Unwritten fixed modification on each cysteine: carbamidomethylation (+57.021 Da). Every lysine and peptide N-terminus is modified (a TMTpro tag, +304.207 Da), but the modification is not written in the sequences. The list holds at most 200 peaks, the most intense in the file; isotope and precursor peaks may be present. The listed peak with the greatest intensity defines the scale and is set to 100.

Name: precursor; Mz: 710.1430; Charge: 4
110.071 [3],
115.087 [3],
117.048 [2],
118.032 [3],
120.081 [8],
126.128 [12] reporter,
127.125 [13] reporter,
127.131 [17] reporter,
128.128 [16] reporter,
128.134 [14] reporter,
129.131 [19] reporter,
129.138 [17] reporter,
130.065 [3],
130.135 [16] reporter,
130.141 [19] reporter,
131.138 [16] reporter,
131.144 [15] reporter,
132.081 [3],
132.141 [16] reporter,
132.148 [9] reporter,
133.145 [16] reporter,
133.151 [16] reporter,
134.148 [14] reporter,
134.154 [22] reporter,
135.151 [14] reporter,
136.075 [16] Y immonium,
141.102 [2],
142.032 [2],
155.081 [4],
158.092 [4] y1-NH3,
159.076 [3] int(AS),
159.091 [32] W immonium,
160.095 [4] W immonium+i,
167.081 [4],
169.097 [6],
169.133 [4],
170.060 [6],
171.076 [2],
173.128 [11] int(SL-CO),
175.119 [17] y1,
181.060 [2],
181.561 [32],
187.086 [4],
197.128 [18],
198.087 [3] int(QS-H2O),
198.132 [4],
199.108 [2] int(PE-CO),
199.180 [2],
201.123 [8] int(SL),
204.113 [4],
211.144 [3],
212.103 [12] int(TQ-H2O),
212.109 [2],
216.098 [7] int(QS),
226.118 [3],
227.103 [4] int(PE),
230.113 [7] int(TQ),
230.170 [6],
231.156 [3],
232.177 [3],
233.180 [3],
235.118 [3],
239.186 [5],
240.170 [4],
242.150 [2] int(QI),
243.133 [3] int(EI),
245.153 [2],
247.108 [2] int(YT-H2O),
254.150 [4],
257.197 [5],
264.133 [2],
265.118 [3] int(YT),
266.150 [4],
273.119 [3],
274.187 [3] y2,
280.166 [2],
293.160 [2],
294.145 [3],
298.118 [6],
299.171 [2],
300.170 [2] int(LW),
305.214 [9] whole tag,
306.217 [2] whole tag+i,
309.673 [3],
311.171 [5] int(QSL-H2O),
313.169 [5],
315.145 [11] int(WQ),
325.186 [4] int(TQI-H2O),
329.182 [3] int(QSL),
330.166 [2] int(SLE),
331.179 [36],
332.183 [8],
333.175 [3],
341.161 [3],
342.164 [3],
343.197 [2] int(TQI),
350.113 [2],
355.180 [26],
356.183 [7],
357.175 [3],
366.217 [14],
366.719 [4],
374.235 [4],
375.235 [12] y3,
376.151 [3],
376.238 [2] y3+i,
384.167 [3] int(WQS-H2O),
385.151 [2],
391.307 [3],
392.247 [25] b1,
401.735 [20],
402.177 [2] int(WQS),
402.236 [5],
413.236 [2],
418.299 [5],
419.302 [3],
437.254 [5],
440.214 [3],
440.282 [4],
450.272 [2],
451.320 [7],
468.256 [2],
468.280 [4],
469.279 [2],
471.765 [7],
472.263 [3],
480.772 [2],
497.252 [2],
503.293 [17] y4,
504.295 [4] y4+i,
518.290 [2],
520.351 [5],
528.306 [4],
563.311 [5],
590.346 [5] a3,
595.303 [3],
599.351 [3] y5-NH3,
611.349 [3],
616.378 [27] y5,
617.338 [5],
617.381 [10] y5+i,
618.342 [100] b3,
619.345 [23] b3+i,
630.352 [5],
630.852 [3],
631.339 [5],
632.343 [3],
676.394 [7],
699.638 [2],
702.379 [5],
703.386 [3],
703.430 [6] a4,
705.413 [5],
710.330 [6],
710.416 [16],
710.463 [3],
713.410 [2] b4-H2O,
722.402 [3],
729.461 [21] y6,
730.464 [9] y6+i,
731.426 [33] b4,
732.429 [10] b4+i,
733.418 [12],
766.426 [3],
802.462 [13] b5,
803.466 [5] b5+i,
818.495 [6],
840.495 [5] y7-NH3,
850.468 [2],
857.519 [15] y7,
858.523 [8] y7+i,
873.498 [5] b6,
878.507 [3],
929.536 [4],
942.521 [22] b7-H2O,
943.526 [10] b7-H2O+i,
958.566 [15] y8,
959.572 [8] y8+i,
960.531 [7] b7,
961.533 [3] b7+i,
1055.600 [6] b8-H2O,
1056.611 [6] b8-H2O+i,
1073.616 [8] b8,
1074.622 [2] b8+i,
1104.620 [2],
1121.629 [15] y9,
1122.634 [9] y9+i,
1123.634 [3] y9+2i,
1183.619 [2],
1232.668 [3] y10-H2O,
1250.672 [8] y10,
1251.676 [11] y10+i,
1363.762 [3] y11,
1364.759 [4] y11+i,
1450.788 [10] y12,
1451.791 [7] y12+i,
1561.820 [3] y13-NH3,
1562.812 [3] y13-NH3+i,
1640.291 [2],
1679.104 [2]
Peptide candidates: {"SPEIAASLWQSLEYTQILQTVR": 0.99}
Modified residues: only the fixed ones
Precursor mass error: +4.7 ppm
Matched intensity: 65%
Bond coverage: 19 of 21
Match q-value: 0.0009

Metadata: The sample under study is from Homo sapiens. Sample details: strain: HEK293T; material: cell lysate; extract: DBIA-labelled cysteine peptides, streptavidin enrichment. For digestion, trypsin was used. Fragmentation by HCD; spectra measured on Orbitrap Eclipse.